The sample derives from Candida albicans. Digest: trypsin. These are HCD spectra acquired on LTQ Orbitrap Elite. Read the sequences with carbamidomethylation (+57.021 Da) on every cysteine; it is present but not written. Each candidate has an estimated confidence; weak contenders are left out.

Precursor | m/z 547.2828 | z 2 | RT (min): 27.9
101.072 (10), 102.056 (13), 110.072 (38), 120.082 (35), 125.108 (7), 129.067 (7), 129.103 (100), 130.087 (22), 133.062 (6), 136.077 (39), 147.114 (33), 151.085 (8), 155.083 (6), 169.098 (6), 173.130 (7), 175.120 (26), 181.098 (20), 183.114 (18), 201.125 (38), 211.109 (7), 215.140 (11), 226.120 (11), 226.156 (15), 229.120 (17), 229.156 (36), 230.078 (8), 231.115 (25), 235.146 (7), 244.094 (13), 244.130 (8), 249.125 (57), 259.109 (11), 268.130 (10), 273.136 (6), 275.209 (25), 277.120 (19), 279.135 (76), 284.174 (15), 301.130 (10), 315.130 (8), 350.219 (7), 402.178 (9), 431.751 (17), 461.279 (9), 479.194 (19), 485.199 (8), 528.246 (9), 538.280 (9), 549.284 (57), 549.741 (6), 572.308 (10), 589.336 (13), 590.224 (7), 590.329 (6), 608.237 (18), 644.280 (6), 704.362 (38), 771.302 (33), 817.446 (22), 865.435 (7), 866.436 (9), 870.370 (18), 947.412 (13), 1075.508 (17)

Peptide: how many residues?
A total of 9 residues.

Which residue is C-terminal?
That is lysine (K).

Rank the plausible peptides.
EFIDQAN[Deamidated]KK
Estimated confidence: probable

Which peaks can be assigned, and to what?
  147.114 y1
  275.209 y2
  461.279 y4
  589.336 y5
  704.362 y6
  817.446 y7
  277.120 b2
  129.103 y1-H2O
  130.087 y1-NH3
  572.308 y5-NH3
  259.109 b2-H2O
  102.056 a1
  249.125 a2
  538.280 precursor-H2O^2
  315.130 int. DQA
  101.072 immonium Q
  120.082 immonium F

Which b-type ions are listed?
b2.